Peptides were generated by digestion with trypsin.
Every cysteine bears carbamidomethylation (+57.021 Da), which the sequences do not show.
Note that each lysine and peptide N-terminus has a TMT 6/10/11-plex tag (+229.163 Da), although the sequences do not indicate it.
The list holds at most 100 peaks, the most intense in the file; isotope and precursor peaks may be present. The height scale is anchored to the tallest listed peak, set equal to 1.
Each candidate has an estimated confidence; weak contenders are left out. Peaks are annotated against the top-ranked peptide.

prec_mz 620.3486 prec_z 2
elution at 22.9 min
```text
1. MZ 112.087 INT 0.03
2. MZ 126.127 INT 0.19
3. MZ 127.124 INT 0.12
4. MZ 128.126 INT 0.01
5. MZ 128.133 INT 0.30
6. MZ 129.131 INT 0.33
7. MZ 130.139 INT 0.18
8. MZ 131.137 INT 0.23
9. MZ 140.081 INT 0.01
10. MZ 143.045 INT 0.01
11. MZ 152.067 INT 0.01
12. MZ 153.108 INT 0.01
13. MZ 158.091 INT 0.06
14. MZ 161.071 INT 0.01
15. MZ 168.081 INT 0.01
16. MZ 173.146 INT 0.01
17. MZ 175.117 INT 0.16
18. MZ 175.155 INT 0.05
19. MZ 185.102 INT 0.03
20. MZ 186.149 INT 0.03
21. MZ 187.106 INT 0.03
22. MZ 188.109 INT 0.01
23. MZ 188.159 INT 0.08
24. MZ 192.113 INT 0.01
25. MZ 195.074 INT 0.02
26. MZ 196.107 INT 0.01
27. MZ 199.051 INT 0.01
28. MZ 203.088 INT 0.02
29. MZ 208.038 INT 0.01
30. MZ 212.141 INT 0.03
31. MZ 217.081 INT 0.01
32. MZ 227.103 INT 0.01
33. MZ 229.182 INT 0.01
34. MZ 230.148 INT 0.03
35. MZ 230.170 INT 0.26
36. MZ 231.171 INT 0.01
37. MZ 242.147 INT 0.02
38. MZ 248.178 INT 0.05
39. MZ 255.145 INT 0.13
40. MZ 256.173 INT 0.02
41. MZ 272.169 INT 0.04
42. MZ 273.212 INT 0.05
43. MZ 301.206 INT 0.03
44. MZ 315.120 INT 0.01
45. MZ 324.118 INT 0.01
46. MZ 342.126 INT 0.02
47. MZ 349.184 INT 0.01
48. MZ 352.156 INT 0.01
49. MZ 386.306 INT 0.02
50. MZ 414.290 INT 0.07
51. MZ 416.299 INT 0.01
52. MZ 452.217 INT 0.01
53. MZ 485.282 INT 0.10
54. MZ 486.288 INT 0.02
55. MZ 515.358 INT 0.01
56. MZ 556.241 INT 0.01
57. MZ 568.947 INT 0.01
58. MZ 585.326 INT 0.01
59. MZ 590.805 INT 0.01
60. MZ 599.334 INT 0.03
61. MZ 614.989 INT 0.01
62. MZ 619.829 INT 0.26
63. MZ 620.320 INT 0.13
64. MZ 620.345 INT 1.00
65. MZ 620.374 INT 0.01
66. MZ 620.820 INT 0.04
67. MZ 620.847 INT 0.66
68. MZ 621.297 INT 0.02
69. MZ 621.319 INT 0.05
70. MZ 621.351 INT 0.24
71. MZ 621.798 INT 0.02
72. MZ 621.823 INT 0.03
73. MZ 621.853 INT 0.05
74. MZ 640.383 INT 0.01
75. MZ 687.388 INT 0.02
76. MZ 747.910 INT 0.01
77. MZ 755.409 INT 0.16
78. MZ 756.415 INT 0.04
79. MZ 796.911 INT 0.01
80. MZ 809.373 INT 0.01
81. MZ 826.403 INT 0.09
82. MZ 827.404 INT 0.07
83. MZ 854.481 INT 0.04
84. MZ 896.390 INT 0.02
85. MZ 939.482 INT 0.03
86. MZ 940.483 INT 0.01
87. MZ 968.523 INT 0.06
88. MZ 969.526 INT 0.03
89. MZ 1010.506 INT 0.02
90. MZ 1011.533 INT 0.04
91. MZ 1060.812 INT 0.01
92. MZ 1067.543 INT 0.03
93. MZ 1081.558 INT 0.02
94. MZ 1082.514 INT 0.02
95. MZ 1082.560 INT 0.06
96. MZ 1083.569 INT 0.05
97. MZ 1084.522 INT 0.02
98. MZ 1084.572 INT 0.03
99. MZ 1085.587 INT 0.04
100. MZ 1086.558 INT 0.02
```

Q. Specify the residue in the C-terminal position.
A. Arginine (R)

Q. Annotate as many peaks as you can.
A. parent(2+) = 620.35; parent(2+) iso1 = 620.85; tag reporter = 129.13; tag reporter = 128.13; tag ion = 230.17; parent(2+) iso2 = 621.35; tag reporter = 131.14; tag reporter = 126.13; tag reporter = 130.14; b5 = 755.41; y1 = 175.12; y2-NH3 = 255.15; tag reporter = 127.12; y4 = 485.28; y7 = 826.40; y7 iso1 = 827.40; b2 = 414.29; b7 = 968.52; y1-NH3 = 158.09; a1 = 273.21; parent(2+) iso3 = 621.85; b5 iso1 = 756.42; b6 = 854.48; y2 = 272.17; b7 iso1 = 969.53; b1 = 301.21; Imm-R-NH3 = 112.09; y8 = 939.48; y4 iso1 = 486.29; int. PED = 342.13; int. PED-H2O = 324.12; tag ion iso1 = 231.17; tag reporter = 128.13; y8 iso1 = 940.48; b4 = 640.38; y7-NH3 = 809.37

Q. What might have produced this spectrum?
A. ALPEDVNPR (secure, 99%)

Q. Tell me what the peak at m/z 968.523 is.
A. The ion observed at m/z 968.523 is b7. It represents the first 7 residues (ALPEDVN), charge 1+.